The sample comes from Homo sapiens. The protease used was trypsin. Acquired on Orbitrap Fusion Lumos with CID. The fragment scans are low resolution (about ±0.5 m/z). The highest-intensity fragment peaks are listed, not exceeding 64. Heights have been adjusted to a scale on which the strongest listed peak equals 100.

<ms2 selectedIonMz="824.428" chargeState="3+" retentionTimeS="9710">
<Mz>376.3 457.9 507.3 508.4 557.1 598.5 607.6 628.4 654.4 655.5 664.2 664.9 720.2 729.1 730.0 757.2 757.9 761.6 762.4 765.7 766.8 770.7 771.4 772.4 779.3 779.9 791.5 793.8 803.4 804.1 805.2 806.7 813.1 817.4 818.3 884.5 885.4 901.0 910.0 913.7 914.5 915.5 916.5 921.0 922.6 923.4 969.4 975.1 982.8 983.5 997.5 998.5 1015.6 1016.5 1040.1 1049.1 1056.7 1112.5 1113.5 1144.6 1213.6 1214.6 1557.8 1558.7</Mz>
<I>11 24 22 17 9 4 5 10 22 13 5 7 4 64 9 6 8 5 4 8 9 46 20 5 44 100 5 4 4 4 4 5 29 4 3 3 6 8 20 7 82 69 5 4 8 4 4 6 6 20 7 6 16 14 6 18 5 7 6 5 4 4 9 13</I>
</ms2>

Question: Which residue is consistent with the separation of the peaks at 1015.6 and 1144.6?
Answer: Observed difference: 129.0. Matching residue: glutamate (E). Residue mass: 129.0.

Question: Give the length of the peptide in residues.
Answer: It contains 16 residues.

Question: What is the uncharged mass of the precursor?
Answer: From (m/z − 1.00728) × 3 we get 2470.262 Da.

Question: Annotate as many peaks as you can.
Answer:
- y1, 376.3
- y5²⁺, 457.9
- y2, 507.3
- b7²⁺, 557.1
- b8-H2O²⁺, 598.5
- b8²⁺, 607.6
- y3, 654.4
- b10²⁺, 729.1
- b11²⁺, 779.3
- y4, 817.4
- b5, 884.5
- y5, 914.5
- y6, 1015.6
- b7, 1112.5
- b7 13C, 1113.5
- y7, 1144.6
- b8, 1213.6
- b8 13C, 1214.6
- b11, 1557.8

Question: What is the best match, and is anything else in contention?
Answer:
1) (tmt)-HIEQFLDTNETPYFMK(tmt) - secure, 99%

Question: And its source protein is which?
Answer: X-ray repair cross-complementing protein 5 (XRCC5, P13010), residues 619 to 634.

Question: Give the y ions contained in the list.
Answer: y1, y2, y3, y4, y5, y6 and y7.